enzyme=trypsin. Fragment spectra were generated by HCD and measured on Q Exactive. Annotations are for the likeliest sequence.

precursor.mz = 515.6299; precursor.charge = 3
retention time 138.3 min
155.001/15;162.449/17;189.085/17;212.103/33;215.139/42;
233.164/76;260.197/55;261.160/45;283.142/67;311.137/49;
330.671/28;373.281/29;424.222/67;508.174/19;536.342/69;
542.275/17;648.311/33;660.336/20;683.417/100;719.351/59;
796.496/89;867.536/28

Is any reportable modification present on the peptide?
Negative.

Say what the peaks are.
189.09 (ST internal), 233.16 (a2), 260.20 (y2), 261.16 (b2), 283.14 (FY-CO internal), 311.14 (FY internal), 373.28 (y3), 424.22 (IFY internal), 536.34 (y4), 660.34 (b6-H2O), 683.42 (y5), 796.50 (y6), 867.54 (y7)

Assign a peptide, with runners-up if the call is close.
FLSTQTAIFYLLK (0.99)

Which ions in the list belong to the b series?
b2.

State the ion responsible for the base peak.
What appears at m/z 683.417 is y5, namely the last 5 residues (FYLLK), charge 1+.

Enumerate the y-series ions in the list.
y2, y3, y4, y5, y6 and y7.